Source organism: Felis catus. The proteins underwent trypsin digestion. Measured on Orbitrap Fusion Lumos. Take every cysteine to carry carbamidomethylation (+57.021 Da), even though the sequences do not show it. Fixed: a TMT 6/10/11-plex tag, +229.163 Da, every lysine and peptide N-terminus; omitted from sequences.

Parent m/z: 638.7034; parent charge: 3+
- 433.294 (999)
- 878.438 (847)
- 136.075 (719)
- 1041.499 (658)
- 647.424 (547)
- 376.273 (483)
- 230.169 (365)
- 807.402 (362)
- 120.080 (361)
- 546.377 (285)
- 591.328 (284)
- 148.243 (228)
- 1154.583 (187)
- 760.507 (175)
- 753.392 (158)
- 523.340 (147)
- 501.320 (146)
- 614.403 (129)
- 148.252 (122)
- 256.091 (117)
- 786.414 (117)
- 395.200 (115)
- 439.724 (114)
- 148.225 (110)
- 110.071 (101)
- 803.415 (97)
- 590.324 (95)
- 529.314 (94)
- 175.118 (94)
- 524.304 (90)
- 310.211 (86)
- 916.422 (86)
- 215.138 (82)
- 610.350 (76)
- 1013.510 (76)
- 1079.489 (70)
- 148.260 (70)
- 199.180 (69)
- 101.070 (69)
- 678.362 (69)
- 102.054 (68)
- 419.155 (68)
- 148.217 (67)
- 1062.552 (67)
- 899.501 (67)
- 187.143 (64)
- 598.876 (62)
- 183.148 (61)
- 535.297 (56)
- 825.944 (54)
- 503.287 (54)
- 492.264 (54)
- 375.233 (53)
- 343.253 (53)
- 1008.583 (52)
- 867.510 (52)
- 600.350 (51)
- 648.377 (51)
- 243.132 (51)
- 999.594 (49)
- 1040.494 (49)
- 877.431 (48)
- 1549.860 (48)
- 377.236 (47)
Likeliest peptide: DFVSEAYLLTLGK
Certainty: possible, 50%
Other candidates: DFVSEAYLITLGK, possible, 50%
Precursor neutral mass: 1913.088 Da
Peak annotations, assuming the first:
102.054 immonium E
120.080 immonium F
136.075 immonium Y
187.143 LT-28 internal
215.138 LT internal
230.169 tag ion
376.273 y1
433.294 y2
492.264 b2
546.377 y3
591.328 b3
610.350 y9-17^2+
647.424 y4
678.362 b4
760.507 y5
807.402 b5
878.438 b6
1013.510 a7
1041.499 b7
1154.583 b8